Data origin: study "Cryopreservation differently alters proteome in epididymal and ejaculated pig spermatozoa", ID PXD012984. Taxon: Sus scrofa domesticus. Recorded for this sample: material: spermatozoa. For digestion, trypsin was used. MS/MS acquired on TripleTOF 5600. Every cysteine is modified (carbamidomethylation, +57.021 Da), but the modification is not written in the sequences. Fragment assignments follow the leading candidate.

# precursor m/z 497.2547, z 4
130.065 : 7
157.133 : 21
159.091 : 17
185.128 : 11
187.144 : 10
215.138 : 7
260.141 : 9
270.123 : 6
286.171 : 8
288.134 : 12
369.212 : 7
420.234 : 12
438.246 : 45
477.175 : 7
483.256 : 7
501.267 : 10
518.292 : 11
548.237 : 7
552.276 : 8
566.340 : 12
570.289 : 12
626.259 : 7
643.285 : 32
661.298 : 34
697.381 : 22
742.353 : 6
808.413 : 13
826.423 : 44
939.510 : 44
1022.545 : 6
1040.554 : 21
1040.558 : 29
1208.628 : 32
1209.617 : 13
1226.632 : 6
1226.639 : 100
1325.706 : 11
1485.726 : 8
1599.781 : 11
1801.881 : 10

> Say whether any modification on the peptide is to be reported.
Negative.

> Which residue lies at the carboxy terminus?
Lysine, written K.

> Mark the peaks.
ion	m/z
y4	438.246
y5	566.340
y6	697.381
y7	826.423
y8	939.510
y9	1040.554
y10	1226.632
y11	1325.706
y12	1485.726
y13	1599.781
y15	1801.881
b2	185.128
b5	501.267
b6	661.298
y4-H2O	420.234
y7-H2O	808.413
y9-H2O	1022.545
y10-H2O	1208.628
y10-NH3	1209.617
b4-H2O	369.212
b5-H2O	483.256
b6-H2O	643.285
b7-H2O	742.353
a2	157.133
int(LT-CO)	187.144
int(LT)	215.138
int(MK)	260.141
int(WT-H2O)	270.123
int(WT)	288.134
int(TTNC)	477.175
imm(W)	159.091

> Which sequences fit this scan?
ALTTNCVWTIEMKPGHK (firm)